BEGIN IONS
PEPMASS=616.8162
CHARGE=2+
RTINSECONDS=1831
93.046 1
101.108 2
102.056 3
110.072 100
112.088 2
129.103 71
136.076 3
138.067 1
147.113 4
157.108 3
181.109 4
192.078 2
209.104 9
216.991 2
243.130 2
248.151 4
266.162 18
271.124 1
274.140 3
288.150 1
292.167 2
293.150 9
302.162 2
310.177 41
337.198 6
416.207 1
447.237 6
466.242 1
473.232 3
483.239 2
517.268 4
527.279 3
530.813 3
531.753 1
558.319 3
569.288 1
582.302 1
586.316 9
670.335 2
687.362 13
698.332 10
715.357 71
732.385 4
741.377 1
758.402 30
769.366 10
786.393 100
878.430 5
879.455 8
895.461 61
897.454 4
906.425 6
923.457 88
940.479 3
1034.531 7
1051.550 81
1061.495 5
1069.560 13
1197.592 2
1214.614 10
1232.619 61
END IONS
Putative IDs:
1) RMQGLEAHKY | high
Modified residues: none | Formula: C53H85N17O15S | Monoisotopic mass: 1231.6132 Da | Share of listed intensity explained: 83% | Bonds covered: 8 of 9 | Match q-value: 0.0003 | Taxon: Homo sapiens | Order taken from the database: R1-M2
Peaks accounted for:
b(7) 786.393
H immonium 110.072
b(8) 923.457
b(9) 1051.550
b(6) 715.357
a(8) 895.461
p 1232.619
y(2) 310.177
a(7) 758.402
HK internal 266.162
a(6) 687.362
b(6)-NH3 698.332
b(7)-NH3 769.366
y(2)-NH3 293.150
AH internal 209.104
b(5) 586.316
b(9)-NH3 1034.531
y(3) 447.237
AHK internal 337.198
b(8)-NH3 906.425
AH-CO internal 181.109
b(9)-H2O^2+ 517.268
a(5) 558.319
Y immonium 136.076
b(4) 473.232
E immonium 102.056
K immonium 101.108
y(2)-H2O 292.167
R-NH3 immonium 112.088
b(5)-NH3 569.288
b(2) 288.150
b(2)-NH3 271.124
EAHK internal 466.242
b(3) 416.207

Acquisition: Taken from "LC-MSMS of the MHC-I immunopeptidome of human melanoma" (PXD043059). Sample species: Homo sapiens. Recorded for this sample: extract: MHC class I immunoprecipitated peptides. The peptides were measured without protease digestion. The mass spectrometer used for acquisition was orbitrap.